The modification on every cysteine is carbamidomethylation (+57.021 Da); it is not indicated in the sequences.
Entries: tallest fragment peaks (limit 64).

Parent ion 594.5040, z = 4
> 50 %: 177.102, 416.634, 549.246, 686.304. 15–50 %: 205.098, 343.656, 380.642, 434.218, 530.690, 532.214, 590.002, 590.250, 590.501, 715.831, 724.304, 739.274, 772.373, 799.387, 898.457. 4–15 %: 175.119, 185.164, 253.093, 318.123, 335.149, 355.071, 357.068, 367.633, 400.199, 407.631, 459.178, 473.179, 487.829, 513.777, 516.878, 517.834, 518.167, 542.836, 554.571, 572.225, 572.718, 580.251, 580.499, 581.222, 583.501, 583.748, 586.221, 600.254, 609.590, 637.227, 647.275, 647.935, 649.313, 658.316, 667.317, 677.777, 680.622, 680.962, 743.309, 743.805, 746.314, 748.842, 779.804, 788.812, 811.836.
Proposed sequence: GFMTNGADIDECKVIHDVCR + a calcium ion in place of two protons (+37.947 Da) (site open) 90%
Fragment ions:
175.119	y1
335.149	y2
434.218	y3
549.246	y4
686.304	y5
343.656	y5^2
799.387	y6
400.199	y6^2
898.457	y7
513.777	y8^2
658.316	y10^2
715.831	y11^2
772.373	y12^2
680.622	y17^3
724.304	y18^3
580.251	y19^4
205.098	b2
739.274	b13^2
788.812	b14^2
609.590	b16^3
647.935	b17^3
680.962	b18^3
532.214	y4-NH3
649.313	y10-H2O^2
318.123	b3-H2O
779.804	b14-H2O^2
177.102	a2
590.002	precursor-H2O^4
590.250	precursor-NH3^4
253.093	int. HD
580.499	y19^4 iso1
590.501	precursor-NH3^4 iso1

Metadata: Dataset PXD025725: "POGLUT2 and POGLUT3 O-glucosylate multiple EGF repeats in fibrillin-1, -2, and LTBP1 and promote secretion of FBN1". Biological source: Homo sapiens. Experimental condition: strain: HEK293T; material: recombinant protein purified from conditioned medium; genotype: wild type; protein: FBN1 C-terminal fragment. The proteins underwent trypsin digestion. The peptide ions were fragmented by HCD; the mass spectrometer was Q Exactive.